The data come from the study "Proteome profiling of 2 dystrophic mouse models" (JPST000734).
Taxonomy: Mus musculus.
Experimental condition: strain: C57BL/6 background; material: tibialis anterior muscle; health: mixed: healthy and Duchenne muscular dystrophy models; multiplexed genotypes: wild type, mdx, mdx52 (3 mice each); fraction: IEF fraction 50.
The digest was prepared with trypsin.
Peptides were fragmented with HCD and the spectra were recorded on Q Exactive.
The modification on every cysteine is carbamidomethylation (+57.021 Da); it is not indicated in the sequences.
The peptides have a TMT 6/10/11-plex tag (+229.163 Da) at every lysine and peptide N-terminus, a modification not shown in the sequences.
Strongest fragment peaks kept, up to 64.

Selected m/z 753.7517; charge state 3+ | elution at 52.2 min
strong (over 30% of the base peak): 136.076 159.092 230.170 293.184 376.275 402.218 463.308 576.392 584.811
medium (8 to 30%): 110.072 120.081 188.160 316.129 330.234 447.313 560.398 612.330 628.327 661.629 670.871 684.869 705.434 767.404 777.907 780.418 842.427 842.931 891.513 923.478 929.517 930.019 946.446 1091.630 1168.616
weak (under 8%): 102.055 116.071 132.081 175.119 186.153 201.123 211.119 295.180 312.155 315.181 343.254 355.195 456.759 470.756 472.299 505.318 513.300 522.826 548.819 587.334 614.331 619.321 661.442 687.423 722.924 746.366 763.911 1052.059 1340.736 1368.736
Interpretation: GDARPAE(me)IDSLWEISK
Confidence: 0.90
Chemical formula: C95[13C]8H165N23[15N]2O31; Bonds covered: 10 of 15; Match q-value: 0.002; Protein: NADH dehydrogenase [ubiquinone] flavoprotein 1, mitochondrial (Ndufv1, Q91YT0); Location: 402-417
Fragment matches: 376.275: y(1), 463.308: y(2), 576.392: y(3), 705.434: y(4), 891.513: y(5), 1091.630: y(7), 929.517: y(14)^2, 402.218: b(2), 315.181: b(4)^2, 470.756: b(7)^2, 1168.616: b(9), 584.811: b(9)^2, 628.327: b(10)^2, 1368.736: b(11), 684.869: b(11)^2, 777.907: b(12)^2, 842.427: b(13)^2, 687.423: y(4)-H2O, 612.330: b(4)-NH3, 355.195: b(5)-NH3^2, 780.418: b(6)-NH3, 923.478: b(7)-NH3, 619.321: b(10)-H2O^2, 1340.736: a(11), 201.123: internal SL, 312.155: internal PAE(me), 316.129: internal WE, 102.055: immonium E, 159.092: immonium W, 230.170: cleaved tag, 842.931: b(13)^2 isotope, 930.019: y(14)^2 isotope